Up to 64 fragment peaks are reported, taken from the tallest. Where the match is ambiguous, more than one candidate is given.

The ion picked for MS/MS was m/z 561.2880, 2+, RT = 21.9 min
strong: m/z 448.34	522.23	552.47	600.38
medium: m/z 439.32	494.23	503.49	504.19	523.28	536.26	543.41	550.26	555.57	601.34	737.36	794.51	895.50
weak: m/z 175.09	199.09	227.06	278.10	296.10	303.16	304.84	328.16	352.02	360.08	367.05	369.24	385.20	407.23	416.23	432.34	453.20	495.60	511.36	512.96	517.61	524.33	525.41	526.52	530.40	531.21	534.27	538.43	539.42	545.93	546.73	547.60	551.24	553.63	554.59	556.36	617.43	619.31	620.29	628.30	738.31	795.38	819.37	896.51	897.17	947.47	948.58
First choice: PETGHPSLQR 99%
Precursor error: -1.0 ppm
Cleavages seen: 9 of 9
From protein: Isthmin-1 (Ism1, A2ATD1)
Observed mass: 1120.561 Da
Specificity: one end was not made by the enzyme
Residues whose order the peaks leave open: none
Peak identities:
175.09  y1
199.09  a2
227.06  b2
303.16  y2
328.16  b3
369.24  y6²⁺
385.20  b4
416.23  y3
439.32  y8-H2O²⁺
448.34  y8²⁺
494.23  a5
503.49  y4
504.19  b5-H2O
512.96  y9²⁺
522.23  b5
523.28  b5 13C
552.47  parent-H2O²⁺
600.38  y5
601.34  y5 13C
619.31  b6
737.36  y6
738.31  y6 13C
794.51  y7
795.38  y7 13C
819.37  b8
895.50  y8
896.51  y8 13C
947.47  b9
948.58  b9 13C

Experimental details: The sample comes from Mus musculus. Protein cleavage by trypsin. The data were collected using CID fragmentation. Low-resolution MS/MS; allow 0.5 m/z on fragment masses.